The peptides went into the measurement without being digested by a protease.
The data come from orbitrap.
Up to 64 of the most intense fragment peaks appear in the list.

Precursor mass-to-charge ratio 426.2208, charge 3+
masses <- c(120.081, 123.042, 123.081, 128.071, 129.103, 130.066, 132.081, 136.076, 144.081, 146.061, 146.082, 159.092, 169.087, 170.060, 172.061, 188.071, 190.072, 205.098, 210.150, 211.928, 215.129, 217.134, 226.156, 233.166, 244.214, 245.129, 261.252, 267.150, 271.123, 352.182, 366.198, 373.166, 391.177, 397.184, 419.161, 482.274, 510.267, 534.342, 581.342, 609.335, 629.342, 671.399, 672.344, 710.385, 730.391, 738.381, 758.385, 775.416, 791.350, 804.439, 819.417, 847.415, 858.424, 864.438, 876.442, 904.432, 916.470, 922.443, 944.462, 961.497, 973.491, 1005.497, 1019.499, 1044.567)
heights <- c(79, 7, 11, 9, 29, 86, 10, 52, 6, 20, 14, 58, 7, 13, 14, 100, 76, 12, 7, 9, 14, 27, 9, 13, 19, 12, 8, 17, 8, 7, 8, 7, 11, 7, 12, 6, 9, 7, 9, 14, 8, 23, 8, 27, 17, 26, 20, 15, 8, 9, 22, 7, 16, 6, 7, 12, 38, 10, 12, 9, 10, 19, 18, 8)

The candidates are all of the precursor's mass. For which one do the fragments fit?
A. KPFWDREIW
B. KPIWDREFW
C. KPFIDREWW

Result: C, KPFIDREWW. Matched b and y ions: 3 for A, 2 for B and 5 for C.

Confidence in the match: confident
Fragment matches: 120.081 = imm F; 159.092 = imm W; 205.098 = y1; 904.432 = y6; 391.177 = y2; 226.156 = b2; 791.350 = y5; 373.166 = y2-H2O